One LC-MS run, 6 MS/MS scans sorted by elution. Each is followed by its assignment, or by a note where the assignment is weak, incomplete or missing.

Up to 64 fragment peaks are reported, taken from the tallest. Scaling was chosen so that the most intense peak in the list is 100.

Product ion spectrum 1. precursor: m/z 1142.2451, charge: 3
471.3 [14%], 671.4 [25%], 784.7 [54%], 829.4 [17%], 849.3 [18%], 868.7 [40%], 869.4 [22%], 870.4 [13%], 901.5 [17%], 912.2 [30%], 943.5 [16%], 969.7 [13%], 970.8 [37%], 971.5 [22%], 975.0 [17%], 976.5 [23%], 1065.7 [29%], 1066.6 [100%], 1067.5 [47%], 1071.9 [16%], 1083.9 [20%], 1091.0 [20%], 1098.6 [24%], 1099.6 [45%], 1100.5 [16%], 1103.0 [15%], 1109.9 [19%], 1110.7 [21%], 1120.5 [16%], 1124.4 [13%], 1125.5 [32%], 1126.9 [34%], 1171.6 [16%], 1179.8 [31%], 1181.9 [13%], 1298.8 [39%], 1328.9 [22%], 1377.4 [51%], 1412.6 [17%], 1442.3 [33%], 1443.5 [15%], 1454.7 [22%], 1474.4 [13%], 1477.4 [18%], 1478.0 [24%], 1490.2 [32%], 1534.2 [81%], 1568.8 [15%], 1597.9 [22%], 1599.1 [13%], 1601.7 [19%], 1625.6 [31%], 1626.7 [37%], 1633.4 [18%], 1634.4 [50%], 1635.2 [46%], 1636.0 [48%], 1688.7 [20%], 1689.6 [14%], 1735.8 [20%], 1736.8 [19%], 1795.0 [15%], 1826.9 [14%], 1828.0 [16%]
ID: [+229.1629]-QIAESANC[+125.0477]SSQQSPAGSK[+229.1629]PAMSYASALR via the M+1 peak (80%) / anything else (20%)
Peak labels:
471.3 [14%] (b2), 671.4 [25%] (b4), 784.7 [54%] (y13^2), 829.4 [17%] (b6), 849.3 [18%] (unknown), 868.7 [40%] (y15^2), 869.4 [22%] (unknown), 870.4 [13%] (unknown), 901.5 [17%] (unknown), 912.2 [30%] (y16^2), 943.5 [16%] (b7), 969.7 [13%] (y9), 970.8 [37%] (unknown), 971.5 [22%] (unknown), 975.0 [17%] (unknown), 976.5 [23%] (y17^2), 1065.7 [29%] (unknown), 1066.6 [100%] (y10), 1067.5 [47%] (y10 13C), 1071.9 [16%] (unknown), 1083.9 [20%] (y19^2), 1091.0 [20%] (unknown), 1098.6 [24%] (unknown), 1099.6 [45%] (unknown), 1100.5 [16%] (unknown), 1103.0 [15%] (unknown), 1109.9 [19%] (unknown), 1110.7 [21%] (unknown), 1120.5 [16%] (unknown), 1124.4 [13%] (unknown), 1125.5 [32%] (unknown), 1126.9 [34%] (y20^2), 1171.6 [16%] (b8), 1179.8 [31%] (b18^2), 1181.9 [13%] (unknown), 1298.8 [39%] (unknown), 1328.9 [22%] (unknown), 1377.4 [51%] (y24^2), 1412.6 [17%] (unknown), 1442.3 [33%] (unknown), 1443.5 [15%] (unknown), 1454.7 [22%] (unknown), 1474.4 [13%] (unknown), 1477.4 [18%] (y26^2), 1478.0 [24%] (unknown), 1490.2 [32%] (b24^2), 1534.2 [81%] (unknown), 1568.8 [15%] (b26^2), 1597.9 [22%] (unknown), 1599.1 [13%] (unknown), 1601.7 [19%] (b12), 1625.6 [31%] (b27^2), 1626.7 [37%] (unknown), 1633.4 [18%] (unknown), 1634.4 [50%] (unknown), 1635.2 [46%] (unknown), 1636.0 [48%] (unknown), 1688.7 [20%] (b13), 1689.6 [14%] (b13 13C), 1735.8 [20%] (y15), 1736.8 [19%] (y15 13C), 1795.0 [15%] (unknown), 1826.9 [14%] (unknown), 1828.0 [16%] (unknown)

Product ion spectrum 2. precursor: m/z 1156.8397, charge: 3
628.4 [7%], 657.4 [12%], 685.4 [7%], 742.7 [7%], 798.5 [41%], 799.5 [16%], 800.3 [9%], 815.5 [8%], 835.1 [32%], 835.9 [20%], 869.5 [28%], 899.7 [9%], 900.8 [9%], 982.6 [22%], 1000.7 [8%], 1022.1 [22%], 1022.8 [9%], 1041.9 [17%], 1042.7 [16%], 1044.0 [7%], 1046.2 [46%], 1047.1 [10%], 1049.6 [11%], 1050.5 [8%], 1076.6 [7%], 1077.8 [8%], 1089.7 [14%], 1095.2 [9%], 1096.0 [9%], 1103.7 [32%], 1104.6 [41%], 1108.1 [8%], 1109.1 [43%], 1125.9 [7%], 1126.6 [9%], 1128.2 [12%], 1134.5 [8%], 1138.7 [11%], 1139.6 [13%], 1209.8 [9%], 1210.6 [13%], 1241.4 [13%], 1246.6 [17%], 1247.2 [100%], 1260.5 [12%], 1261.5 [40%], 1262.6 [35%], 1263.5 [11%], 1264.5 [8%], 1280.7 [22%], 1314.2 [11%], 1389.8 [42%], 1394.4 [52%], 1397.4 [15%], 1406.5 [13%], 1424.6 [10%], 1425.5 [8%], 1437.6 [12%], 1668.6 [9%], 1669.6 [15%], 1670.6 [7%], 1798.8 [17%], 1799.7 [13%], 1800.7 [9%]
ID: [+229.1629]-DGPMC[+125.0477]MHDNQGGAPNYYPN[+0.9840]SFSAPEQQR via the M+2 peak (70%) / anything else (30%)
Peak labels:
628.4 [7%] (unknown), 657.4 [12%] (y5), 685.4 [7%] (unknown), 742.7 [7%] (b10^2), 798.5 [41%] (unknown), 799.5 [16%] (unknown), 800.3 [9%] (unknown), 815.5 [8%] (y7), 835.1 [32%] (b13^2), 835.9 [20%] (unknown), 869.5 [28%] (unknown), 899.7 [9%] (unknown), 900.8 [9%] (unknown), 982.6 [22%] (unknown), 1000.7 [8%] (unknown), 1022.1 [22%] (b16^2), 1022.8 [9%] (y26^3), 1041.9 [17%] (unknown), 1042.7 [16%] (unknown), 1044.0 [7%] (unknown), 1046.2 [46%] (unknown), 1047.1 [10%] (unknown), 1049.6 [11%] (y9), 1050.5 [8%] (y9 13C), 1076.6 [7%] (unknown), 1077.8 [8%] (unknown), 1089.7 [14%] (unknown), 1095.2 [9%] (unknown), 1096.0 [9%] (unknown), 1103.7 [32%] (b17^2), 1104.6 [41%] (y20-18^2), 1108.1 [8%] (unknown), 1109.1 [43%] (unknown), 1125.9 [7%] (unknown), 1126.6 [9%] (b7), 1128.2 [12%] (unknown), 1134.5 [8%] (unknown), 1138.7 [11%] (unknown), 1139.6 [13%] (unknown), 1209.8 [9%] (b19^2), 1210.6 [13%] (unknown), 1241.4 [13%] (b8), 1246.6 [17%] (unknown), 1247.2 [100%] (unknown), 1260.5 [12%] (unknown), 1261.5 [40%] (y11), 1262.6 [35%] (y11 13C), 1263.5 [11%] (unknown), 1264.5 [8%] (unknown), 1280.7 [22%] (unknown), 1314.2 [11%] (unknown), 1389.8 [42%] (unknown), 1394.4 [52%] (unknown), 1397.4 [15%] (unknown), 1406.5 [13%] (unknown), 1424.6 [10%] (y12), 1425.5 [8%] (y12 13C), 1437.6 [12%] (unknown), 1668.6 [9%] (b13), 1669.6 [15%] (unknown), 1670.6 [7%] (unknown), 1798.8 [17%] (y15), 1799.7 [13%] (y15 13C), 1800.7 [9%] (unknown)

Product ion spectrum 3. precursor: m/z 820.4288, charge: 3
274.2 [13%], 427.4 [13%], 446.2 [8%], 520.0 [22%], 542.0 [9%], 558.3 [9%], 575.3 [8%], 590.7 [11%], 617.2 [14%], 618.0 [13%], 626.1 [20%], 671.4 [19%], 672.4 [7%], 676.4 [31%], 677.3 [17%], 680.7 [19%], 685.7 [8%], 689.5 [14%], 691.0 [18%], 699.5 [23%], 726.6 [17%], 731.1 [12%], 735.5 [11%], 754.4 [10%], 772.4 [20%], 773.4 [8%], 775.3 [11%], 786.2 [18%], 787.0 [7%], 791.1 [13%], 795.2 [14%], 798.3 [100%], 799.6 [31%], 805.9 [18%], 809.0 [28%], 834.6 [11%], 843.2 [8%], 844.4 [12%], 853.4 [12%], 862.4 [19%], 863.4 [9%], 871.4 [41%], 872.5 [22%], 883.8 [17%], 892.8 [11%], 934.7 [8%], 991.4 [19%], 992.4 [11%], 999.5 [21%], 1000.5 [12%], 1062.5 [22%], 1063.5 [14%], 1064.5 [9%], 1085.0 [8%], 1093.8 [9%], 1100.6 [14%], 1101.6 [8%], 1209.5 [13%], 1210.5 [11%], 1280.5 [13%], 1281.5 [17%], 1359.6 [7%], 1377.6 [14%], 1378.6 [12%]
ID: [+229.1629]-NDVITVQT[-18.0106]PAFAESVTEGDVR (90%)
Formula: C104[13C]4H172N27[15N]O37
Peak labels:
274.2 [13%] (y2), 427.4 [13%] (unknown), 446.2 [8%] (y4), 520.0 [22%] (unknown), 542.0 [9%] (unknown), 558.3 [9%] (b3), 575.3 [8%] (y5), 590.7 [11%] (unknown), 617.2 [14%] (unknown), 618.0 [13%] (unknown), 626.1 [20%] (b10^2), 671.4 [19%] (b4), 672.4 [7%] (b4 13C), 676.4 [31%] (y6), 677.3 [17%] (y6 13C), 680.7 [19%] (unknown), 685.7 [8%] (unknown), 689.5 [14%] (y13^2), 691.0 [18%] (unknown), 699.5 [23%] (b11^2), 726.6 [17%] (unknown), 731.1 [12%] (y14^2), 735.5 [11%] (unknown), 754.4 [10%] (b5-18), 772.4 [20%] (b5), 773.4 [8%] (b5 13C), 775.3 [11%] (y7), 786.2 [18%] (unknown), 787.0 [7%] (unknown), 791.1 [13%] (unknown), 795.2 [14%] (y15^2), 798.3 [100%] (unknown), 799.6 [31%] (b13^2), 805.9 [18%] (unknown), 809.0 [28%] (unknown), 834.6 [11%] (unknown), 843.2 [8%] (b14^2), 844.4 [12%] (y16^2 or y8-18), 853.4 [12%] (unknown), 862.4 [19%] (y8), 863.4 [9%] (y8 13C), 871.4 [41%] (b6), 872.5 [22%] (b6 13C), 883.8 [17%] (unknown), 892.8 [11%] (unknown), 934.7 [8%] (unknown), 991.4 [19%] (y9), 992.4 [11%] (y9 13C), 999.5 [21%] (b7), 1000.5 [12%] (b7 13C), 1062.5 [22%] (y10), 1063.5 [14%] (y10 13C), 1064.5 [9%] (unknown), 1085.0 [8%] (unknown), 1093.8 [9%] (b19^2), 1100.6 [14%] (unknown), 1101.6 [8%] (unknown), 1209.5 [13%] (y11), 1210.5 [11%] (y11 13C), 1280.5 [13%] (y12), 1281.5 [17%] (unknown), 1359.6 [7%] (y13-18), 1377.6 [14%] (y13), 1378.6 [12%] (y13 13C)

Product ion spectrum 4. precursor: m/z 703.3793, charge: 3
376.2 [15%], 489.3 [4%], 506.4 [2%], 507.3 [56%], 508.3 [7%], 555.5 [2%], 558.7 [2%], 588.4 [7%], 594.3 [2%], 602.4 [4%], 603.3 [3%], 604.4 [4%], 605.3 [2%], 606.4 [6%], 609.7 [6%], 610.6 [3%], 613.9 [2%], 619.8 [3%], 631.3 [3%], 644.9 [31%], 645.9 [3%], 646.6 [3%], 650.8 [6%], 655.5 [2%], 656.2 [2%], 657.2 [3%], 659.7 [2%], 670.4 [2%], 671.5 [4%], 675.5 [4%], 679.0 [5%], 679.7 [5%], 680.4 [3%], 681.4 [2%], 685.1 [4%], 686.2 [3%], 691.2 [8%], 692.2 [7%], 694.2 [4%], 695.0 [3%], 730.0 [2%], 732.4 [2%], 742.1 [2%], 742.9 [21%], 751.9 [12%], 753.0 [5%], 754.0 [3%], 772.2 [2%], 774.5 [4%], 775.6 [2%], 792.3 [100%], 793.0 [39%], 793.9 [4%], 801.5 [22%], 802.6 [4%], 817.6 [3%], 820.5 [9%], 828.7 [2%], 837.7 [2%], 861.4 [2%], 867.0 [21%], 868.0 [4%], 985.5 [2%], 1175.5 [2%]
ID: [+229.1629]-AGDME[+14.0157]NAENILTVMK[+229.1629] (60%) / [+229.1629]-AGDMENAE[+14.0157]NILTVMK[+229.1629] (30%) / anything else (10%)
Peak labels (top candidate):
376.2 [15%] (y1), 489.3 [4%] (y2-18), 506.4 [2%] (unknown), 507.3 [56%] (y2), 508.3 [7%] (y2 13C), 555.5 [2%] (unknown), 558.7 [2%] (unknown), 588.4 [7%] (unknown), 594.3 [2%] (unknown), 602.4 [4%] (unknown), 603.3 [3%] (unknown), 604.4 [4%] (b4), 605.3 [2%] (b4 13C), 606.4 [6%] (y3), 609.7 [6%] (unknown), 610.6 [3%] (unknown), 613.9 [2%] (unknown), 619.8 [3%] (unknown), 631.3 [3%] (unknown), 644.9 [31%] (b10^2), 645.9 [3%] (unknown), 646.6 [3%] (unknown), 650.8 [6%] (unknown), 655.5 [2%] (unknown), 656.2 [2%] (unknown), 657.2 [3%] (unknown), 659.7 [2%] (unknown), 670.4 [2%] (unknown), 671.5 [4%] (unknown), 675.5 [4%] (unknown), 679.0 [5%] (unknown), 679.7 [5%] (unknown), 680.4 [3%] (unknown), 681.4 [2%] (unknown), 685.1 [4%] (unknown), 686.2 [3%] (unknown), 691.2 [8%] (unknown), 692.2 [7%] (unknown), 694.2 [4%] (unknown), 695.0 [3%] (unknown), 730.0 [2%] (unknown), 732.4 [2%] (unknown), 742.1 [2%] (unknown), 742.9 [21%] (b12-18^2), 751.9 [12%] (b12^2), 753.0 [5%] (unknown), 754.0 [3%] (unknown), 772.2 [2%] (unknown), 774.5 [4%] (unknown), 775.6 [2%] (unknown), 792.3 [100%] (b13-18^2), 793.0 [39%] (unknown), 793.9 [4%] (unknown), 801.5 [22%] (b13^2), 802.6 [4%] (unknown), 817.6 [3%] (unknown), 820.5 [9%] (y5), 828.7 [2%] (unknown), 837.7 [2%] (unknown), 861.4 [2%] (b6), 867.0 [21%] (b14^2 or y13-18^2), 868.0 [4%] (unknown), 985.5 [2%] (unknown), 1175.5 [2%] (b9)

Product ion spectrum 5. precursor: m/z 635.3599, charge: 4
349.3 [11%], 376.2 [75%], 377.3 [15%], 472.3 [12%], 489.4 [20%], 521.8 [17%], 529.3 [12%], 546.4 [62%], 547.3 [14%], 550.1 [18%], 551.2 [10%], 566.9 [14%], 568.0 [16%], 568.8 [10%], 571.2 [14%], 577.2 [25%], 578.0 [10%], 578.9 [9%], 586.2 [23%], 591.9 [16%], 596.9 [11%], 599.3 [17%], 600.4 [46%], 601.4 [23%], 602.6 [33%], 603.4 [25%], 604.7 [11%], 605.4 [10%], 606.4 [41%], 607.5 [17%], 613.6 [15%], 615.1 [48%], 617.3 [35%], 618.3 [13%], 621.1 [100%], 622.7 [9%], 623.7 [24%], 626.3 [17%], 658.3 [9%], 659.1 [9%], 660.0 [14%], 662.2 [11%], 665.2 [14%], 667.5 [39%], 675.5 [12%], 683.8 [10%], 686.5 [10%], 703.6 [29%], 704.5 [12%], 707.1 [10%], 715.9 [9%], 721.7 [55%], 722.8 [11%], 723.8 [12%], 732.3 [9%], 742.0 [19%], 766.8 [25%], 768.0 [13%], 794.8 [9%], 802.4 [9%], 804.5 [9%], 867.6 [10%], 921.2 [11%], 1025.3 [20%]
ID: [+229.1629]-IAWPPPAELGGSGSALEEGIK[+229.1629] via the M+1 peak (99%)
Formula: C110[13C]8H187N25[15N]2O34
Peak labels:
349.3 [11%] (unknown), 376.2 [75%] (y1), 377.3 [15%] (y1 13C), 472.3 [12%] (unknown), 489.4 [20%] (y2), 521.8 [17%] (unknown), 529.3 [12%] (unknown), 546.4 [62%] (y3), 547.3 [14%] (y3 13C), 550.1 [18%] (unknown), 551.2 [10%] (unknown), 566.9 [14%] (unknown), 568.0 [16%] (unknown), 568.8 [10%] (unknown), 571.2 [14%] (unknown), 577.2 [25%] (unknown), 578.0 [10%] (unknown), 578.9 [9%] (unknown), 586.2 [23%] (unknown), 591.9 [16%] (unknown), 596.9 [11%] (unknown), 599.3 [17%] (unknown), 600.4 [46%] (b3), 601.4 [23%] (b3 13C), 602.6 [33%] (unknown), 603.4 [25%] (unknown), 604.7 [11%] (unknown), 605.4 [10%] (unknown), 606.4 [41%] (unknown), 607.5 [17%] (unknown), 613.6 [15%] (unknown), 615.1 [48%] (unknown), 617.3 [35%] (unknown), 618.3 [13%] (unknown), 621.1 [100%] (unknown), 622.7 [9%] (unknown), 623.7 [24%] (unknown), 626.3 [17%] (unknown), 658.3 [9%] (unknown), 659.1 [9%] (unknown), 660.0 [14%] (b11^2), 662.2 [11%] (unknown), 665.2 [14%] (unknown), 667.5 [39%] (y12^2), 675.5 [12%] (y4), 683.8 [10%] (unknown), 686.5 [10%] (unknown), 703.6 [29%] (b12^2), 704.5 [12%] (unknown), 707.1 [10%] (unknown), 715.9 [9%] (unknown), 721.7 [55%] (unknown), 722.8 [11%] (unknown), 723.8 [12%] (y13^2), 732.3 [9%] (unknown), 742.0 [19%] (unknown), 766.8 [25%] (unknown), 768.0 [13%] (unknown), 794.8 [9%] (unknown), 802.4 [9%] (unknown), 804.5 [9%] (y5), 867.6 [10%] (b16^2), 921.2 [11%] (y17^2), 1025.3 [20%] (b19^2)

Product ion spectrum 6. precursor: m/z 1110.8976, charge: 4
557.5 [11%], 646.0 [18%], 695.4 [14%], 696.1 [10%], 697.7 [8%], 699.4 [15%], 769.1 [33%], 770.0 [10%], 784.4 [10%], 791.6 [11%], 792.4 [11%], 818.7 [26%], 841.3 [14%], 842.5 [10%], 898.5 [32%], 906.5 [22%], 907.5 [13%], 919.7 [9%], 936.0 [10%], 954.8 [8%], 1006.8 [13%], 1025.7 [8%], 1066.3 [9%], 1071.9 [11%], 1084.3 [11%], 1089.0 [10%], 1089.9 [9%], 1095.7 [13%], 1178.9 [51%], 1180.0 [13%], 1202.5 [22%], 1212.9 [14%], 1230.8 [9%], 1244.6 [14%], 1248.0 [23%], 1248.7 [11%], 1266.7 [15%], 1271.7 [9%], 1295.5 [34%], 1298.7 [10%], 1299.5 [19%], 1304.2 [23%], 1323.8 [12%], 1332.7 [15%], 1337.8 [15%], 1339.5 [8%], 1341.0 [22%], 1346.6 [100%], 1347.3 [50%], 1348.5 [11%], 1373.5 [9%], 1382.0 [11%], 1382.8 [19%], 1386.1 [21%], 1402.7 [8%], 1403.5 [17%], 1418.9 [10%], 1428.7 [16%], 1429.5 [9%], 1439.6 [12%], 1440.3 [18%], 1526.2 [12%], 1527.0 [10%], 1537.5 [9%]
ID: [+229.1629]-TILPHDPTADVFVIPAEEK[+229.1629]PVEIQWVK[+229.1629]PEPK[+229.1629] via the M+1 peak (90%)
Formula: C197[13C]16H336N42[15N]4O55
Peak labels:
557.5 [11%] (b3), 646.0 [18%] (b10^2), 695.4 [14%] (b11^2), 696.1 [10%] (unknown), 697.7 [8%] (unknown), 699.4 [15%] (y4), 769.1 [33%] (b12^2), 770.0 [10%] (unknown), 784.4 [10%] (unknown), 791.6 [11%] (b5), 792.4 [11%] (unknown), 818.7 [26%] (b13^2), 841.3 [14%] (unknown), 842.5 [10%] (unknown), 898.5 [32%] (unknown), 906.5 [22%] (b6), 907.5 [13%] (b6 13C), 919.7 [9%] (unknown), 936.0 [10%] (unknown), 954.8 [8%] (y12^2), 1006.8 [13%] (unknown), 1025.7 [8%] (unknown), 1066.3 [9%] (unknown), 1071.9 [11%] (unknown), 1084.3 [11%] (unknown), 1089.0 [10%] (unknown), 1089.9 [9%] (unknown), 1095.7 [13%] (unknown), 1178.9 [51%] (y25^3), 1180.0 [13%] (unknown), 1202.5 [22%] (unknown), 1212.9 [14%] (unknown), 1230.8 [9%] (unknown), 1244.6 [14%] (unknown), 1248.0 [23%] (unknown), 1248.7 [11%] (unknown), 1266.7 [15%] (b19^2), 1271.7 [9%] (unknown), 1295.5 [34%] (y28^3), 1298.7 [10%] (unknown), 1299.5 [19%] (unknown), 1304.2 [23%] (unknown), 1323.8 [12%] (unknown), 1332.7 [15%] (unknown), 1337.8 [15%] (unknown), 1339.5 [8%] (unknown), 1341.0 [22%] (unknown), 1346.6 [100%] (y17^2), 1347.3 [50%] (unknown), 1348.5 [11%] (unknown), 1373.5 [9%] (unknown), 1382.0 [11%] (unknown), 1382.8 [19%] (unknown), 1386.1 [21%] (unknown), 1402.7 [8%] (y18^2), 1403.5 [17%] (unknown), 1418.9 [10%] (unknown), 1428.7 [16%] (unknown), 1429.5 [9%] (unknown), 1439.6 [12%] (unknown), 1440.3 [18%] (unknown), 1526.2 [12%] (y20^2), 1527.0 [10%] (unknown), 1537.5 [9%] (unknown)

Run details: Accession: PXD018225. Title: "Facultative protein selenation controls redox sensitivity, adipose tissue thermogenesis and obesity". Derived from Mus musculus. The enzyme used for digestion was trypsin. Instrument and fragmentation method: LTQ Orbitrap Velos, CID. Low-resolution MS/MS; allow 0.5 m/z on fragment masses.